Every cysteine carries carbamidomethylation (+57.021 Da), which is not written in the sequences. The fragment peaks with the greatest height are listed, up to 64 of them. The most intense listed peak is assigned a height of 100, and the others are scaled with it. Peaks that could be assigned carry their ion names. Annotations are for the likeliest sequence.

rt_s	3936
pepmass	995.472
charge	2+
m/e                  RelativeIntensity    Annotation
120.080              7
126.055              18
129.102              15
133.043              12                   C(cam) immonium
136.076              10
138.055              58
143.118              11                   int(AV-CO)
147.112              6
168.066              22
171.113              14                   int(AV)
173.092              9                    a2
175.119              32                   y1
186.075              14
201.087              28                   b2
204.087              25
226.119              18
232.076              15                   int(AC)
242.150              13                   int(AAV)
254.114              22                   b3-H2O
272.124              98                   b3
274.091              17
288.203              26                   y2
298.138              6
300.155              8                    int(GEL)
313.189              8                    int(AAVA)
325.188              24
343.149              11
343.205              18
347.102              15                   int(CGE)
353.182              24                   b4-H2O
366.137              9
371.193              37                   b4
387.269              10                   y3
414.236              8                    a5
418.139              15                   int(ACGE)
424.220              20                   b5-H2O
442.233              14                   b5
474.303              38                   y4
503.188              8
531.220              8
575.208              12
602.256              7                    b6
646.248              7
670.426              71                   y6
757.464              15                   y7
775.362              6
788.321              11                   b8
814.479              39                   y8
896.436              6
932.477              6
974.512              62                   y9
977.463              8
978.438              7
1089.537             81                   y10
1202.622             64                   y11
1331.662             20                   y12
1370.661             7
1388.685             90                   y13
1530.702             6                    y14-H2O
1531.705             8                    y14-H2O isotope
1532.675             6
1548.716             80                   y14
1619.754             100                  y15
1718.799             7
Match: EAAVACGELDCGSPVSVLR 99%
Formula: C81H136N24O30S2; Calculated mass: 1988.9296 Da; Share of listed intensity explained: 76%; Bond coverage: 16 of 18; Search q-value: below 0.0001; From protein: SRCR domain-containing protein (A0A8C4DVX8)

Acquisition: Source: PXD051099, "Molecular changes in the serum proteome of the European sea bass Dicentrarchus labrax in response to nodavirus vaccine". The material is from Dicentrarchus labrax. The sample: material: blood serum. The proteins were cleaved with trypsin. Note that the instrument was Orbitrap Exploris 480.